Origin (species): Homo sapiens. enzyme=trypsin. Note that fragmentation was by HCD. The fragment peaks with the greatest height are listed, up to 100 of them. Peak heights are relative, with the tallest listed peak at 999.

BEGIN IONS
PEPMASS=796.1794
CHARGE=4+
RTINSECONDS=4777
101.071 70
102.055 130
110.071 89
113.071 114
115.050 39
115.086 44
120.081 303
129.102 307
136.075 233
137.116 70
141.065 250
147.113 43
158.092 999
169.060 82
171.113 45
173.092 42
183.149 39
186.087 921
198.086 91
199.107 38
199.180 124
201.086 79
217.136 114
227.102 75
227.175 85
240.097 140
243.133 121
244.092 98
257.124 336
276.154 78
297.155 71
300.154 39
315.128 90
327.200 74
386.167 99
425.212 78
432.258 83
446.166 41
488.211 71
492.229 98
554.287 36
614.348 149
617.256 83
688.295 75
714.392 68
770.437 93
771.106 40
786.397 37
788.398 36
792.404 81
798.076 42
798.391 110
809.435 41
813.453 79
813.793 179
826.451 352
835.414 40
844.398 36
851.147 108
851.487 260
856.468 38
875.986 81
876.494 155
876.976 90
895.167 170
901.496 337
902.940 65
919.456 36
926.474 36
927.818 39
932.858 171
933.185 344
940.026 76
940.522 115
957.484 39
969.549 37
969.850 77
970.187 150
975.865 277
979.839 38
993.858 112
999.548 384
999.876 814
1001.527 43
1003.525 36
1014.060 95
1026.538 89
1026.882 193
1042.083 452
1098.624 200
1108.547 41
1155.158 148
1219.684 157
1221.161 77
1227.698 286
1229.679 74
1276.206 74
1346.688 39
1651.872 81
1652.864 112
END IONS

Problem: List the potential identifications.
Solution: NAAENMLEILGFKVPQAQPTKPALKSEEK, firm, 99%

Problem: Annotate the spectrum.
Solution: 147.11 y1; 276.15 y2; 492.23 y4; 901.50 y8; 1227.70 y11; 614.35 y11 2+; 1651.87 y15; 826.45 y15 2+; 875.99 y16 2+; 940.03 y17 2+; 1042.08 y19 2+; 1098.62 y20 2+; 1155.16 y21 2+; 770.44 y21 3+; 1219.68 y22 2+; 813.45 y22 3+; 1276.21 y23 2+; 851.15 y23 3+; 932.86 y25 3+; 975.87 y26 3+; 999.55 y27 3+; 186.09 b2; 257.12 b3; 386.17 b4; 1026.54 b19 2+; 129.10 y1-H2O; 169.06 b2-NH3; 240.10 b3-NH3; 158.09 a2; 171.11 int. LG; 173.09 int. AE-CO; 199.11 int. PT; 199.18 int. IL-CO; 201.09 int. AE; 227.18 int. IL; 243.13 int. LE; 244.09 int. EN; 297.16 int. PQA; 315.13 int. AEN; 327.20 int. PTK; 425.21 int. PQAQ; 432.26 int. GFKV; 446.17 int. AENM; 101.07 Imm-Q; 102.06 Imm-E; 120.08 Imm-F; 813.79 y22 3+ isotope; 851.49 y23 3+ isotope; 876.49 y16 2+ isotope; 933.19 y25 3+ isotope; 940.52 y17 2+ isotope; 999.88 y27 3+ isotope; 1652.86 y15 isotope

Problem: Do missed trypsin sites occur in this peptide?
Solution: The peptide has 2, after K13 and K25.

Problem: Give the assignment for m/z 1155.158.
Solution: m/z 1155.158 is y21 2+: the last 21 residues (ILGFKVPQAQPTKPALKSEEK), charge 2+.

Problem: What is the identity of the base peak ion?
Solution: That's a2 at m/z 158.092, in other words the first 2 residues (NA), charge 1+, minus CO.